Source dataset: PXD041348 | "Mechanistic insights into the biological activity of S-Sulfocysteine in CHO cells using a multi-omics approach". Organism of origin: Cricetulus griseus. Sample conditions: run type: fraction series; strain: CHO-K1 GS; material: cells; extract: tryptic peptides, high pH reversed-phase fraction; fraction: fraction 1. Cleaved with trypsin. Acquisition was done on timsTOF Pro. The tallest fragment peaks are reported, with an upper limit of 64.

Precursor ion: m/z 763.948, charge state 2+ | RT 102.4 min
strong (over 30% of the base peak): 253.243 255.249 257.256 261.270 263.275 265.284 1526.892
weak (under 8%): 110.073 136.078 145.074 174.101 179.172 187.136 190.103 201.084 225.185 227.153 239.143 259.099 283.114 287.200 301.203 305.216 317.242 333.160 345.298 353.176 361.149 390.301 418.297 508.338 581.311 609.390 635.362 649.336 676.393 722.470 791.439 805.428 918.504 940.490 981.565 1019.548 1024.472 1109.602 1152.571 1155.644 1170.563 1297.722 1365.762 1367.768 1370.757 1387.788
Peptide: [TMTpro]-IEEELTGK[TMTpro] (90%)
Mods: a TMTpro tag on the N-terminus and a TMTpro tag on K8
Matched intensity: 29%
Cleavages seen: 5 of 7
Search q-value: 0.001
Order not fixed by the main ion series: G7-K8
Explained peaks: 305.22 is tag ion | 390.30 is a1 | 418.30 is b1 | 508.34 is y2 | 609.39 is y3 | 676.39 is b3 | 722.47 is y4 | 805.43 is b4 | 918.50 is b5 | 1019.55 is b6 | 1109.60 is y7 | 1526.89 is parent